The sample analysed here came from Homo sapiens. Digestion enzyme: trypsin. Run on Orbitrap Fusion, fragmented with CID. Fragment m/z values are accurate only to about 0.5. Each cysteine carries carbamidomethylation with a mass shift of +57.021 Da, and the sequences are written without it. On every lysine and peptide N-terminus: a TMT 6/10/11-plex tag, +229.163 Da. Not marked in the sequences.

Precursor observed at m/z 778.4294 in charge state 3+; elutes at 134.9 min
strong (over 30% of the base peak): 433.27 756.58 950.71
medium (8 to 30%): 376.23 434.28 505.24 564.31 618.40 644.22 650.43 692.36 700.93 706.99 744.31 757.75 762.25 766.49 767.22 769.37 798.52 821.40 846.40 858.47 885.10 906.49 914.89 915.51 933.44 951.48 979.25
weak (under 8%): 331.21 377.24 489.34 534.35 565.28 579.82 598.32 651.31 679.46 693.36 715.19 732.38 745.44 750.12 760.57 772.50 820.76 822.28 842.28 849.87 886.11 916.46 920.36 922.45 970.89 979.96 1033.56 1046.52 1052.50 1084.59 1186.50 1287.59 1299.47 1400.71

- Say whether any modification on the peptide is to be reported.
  No modifications to list.

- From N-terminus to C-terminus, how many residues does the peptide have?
  Number of residues: 17.

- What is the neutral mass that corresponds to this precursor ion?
  The neutral mass is 2332.266 Da, from (m/z − 1.00728) × 3.

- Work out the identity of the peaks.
  376.23 y1 +K, 505.24 y2 +E, 618.40 y3 +L, 732.38 y4 +N, 846.40 y5 +N, 933.44 y6 +S, 1046.52 y7 +L, 331.21 b1 +T, 598.32 b4 +PAV, 798.52 b6 +SI, 1287.59 b10, 644.22 b10 2+, 1400.71 b11 +L, 700.93 b11 2+, 744.31 b12 2+ +S, 858.47 b14 2+ +NN, 914.89 b15 2+ +L, 979.25 b16 2+ +E, 377.24 y1 13C

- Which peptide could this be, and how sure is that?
  TPAVSISCLELSNNLEK - 0.99

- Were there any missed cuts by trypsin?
  Missed cleavages: none.

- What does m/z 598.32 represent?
  m/z 598.32 is due to b4, that is, the first 4 residues (TPAV), charge 1+.

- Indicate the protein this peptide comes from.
  Proton-coupled zinc antiporter SLC30A1 (SLC30A1, Q9Y6M5), residues 462 to 478.